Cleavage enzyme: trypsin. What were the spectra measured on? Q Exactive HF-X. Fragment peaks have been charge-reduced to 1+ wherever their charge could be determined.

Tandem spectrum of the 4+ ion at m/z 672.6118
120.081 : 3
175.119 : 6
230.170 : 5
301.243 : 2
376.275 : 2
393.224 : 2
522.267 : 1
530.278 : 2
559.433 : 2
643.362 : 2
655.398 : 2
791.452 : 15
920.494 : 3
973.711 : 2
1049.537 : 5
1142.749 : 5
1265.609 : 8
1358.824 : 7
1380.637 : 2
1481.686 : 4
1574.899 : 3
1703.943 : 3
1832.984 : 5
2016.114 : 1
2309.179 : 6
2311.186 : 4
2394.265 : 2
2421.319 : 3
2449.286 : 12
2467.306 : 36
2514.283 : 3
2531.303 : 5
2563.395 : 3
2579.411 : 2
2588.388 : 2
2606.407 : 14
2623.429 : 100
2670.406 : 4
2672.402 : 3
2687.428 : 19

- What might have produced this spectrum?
  (tmt)-K(tmt)M(ox)K(tmt)DTDSEEEIREAFR (very strong)

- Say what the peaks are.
  y1 at 175.119; y3 at 393.224; y4 at 522.267; y6 at 791.452; y7 at 920.494; y8 at 1049.537; y10 at 1265.609; y11 at 1380.637; y12 at 1481.686; b4-CH4SO at 1142.749; b6-CH4SO at 1358.824; b8-CH4SO at 1574.899; b9-CH4SO at 1703.943; b10-CH4SO at 1832.984; a1 at 559.433; parent at 2687.428; imm(F) at 120.081; intact tag at 230.170

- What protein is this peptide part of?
  Calmodulin-1 (CALM1, P0DP23), residues 76 to 91.

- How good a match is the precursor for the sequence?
  m/z (calc) = 672.6124; error = -0.9 ppm.

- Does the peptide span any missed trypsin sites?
  The chain stayed uncut after K1, K3 and R12, which makes 3.